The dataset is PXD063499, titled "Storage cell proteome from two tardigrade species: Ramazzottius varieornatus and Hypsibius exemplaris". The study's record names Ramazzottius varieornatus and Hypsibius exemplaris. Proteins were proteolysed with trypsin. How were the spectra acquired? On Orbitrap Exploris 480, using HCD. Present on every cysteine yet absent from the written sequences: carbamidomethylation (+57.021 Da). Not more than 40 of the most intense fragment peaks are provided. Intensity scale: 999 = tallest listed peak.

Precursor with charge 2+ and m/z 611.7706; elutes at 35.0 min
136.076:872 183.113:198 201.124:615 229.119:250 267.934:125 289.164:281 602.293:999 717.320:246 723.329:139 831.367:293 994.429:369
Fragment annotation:
Y immonium 136.076
a2 201.124
b2 229.119
y2 289.164
y5 602.293
y6 717.320
y7 831.367
y8 994.429
Possible peptides:
#1 EVYNDPTDNR, 0.99
PTMs: none | Chemical formula: C50H75N15O21 | Monoisotopic mass: 1221.5262 Da | Precursor error: +0.4 ppm | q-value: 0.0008 | Order taken from the database: E1-V2, P6-D8, N9-R10